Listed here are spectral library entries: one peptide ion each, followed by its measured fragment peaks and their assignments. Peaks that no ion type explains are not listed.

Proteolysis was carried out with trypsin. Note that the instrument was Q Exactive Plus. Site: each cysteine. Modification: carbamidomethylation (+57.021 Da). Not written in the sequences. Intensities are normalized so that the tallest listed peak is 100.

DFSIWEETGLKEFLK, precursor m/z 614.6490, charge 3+
129.1021 17 y1-H2O
130.0857 8 y1-NH3
147.1123 8 y1
159.0915 34 imm(W)
235.1072 100 a2
260.1950 4 y2
263.1018 19 b2
316.1277 6 WE internal
332.1222 18 b3-H2O
350.1348 4 b3
834.5087 6 y7
935.5535 15 y8
1064.5938 19 y9
1193.6548 12 y10
Confidence in the match: 0.99

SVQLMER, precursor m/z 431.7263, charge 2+
60.0450 2 a1
72.0813 11 imm(V)
84.0447 7 imm(E-H2O)
86.0968 4 imm(L/I)
101.0711 17 imm(Q)
104.0529 7 imm(M)
159.1125 100 a2
175.1186 16 y1
187.1075 18 b2
261.0897 3 ME internal
287.1353 2 y2-NH3
304.1600 7 y2
315.1657 5 b3
329.6698 13 y5-H2O^2+
373.1895 1 QLM internal
418.1729 4 y3-NH3
435.2012 20 y3
548.2838 27 y4
658.3337 8 y5-H2O
659.3178 15 y5-NH3
676.3424 45 y5
Confidence in the match: 0.99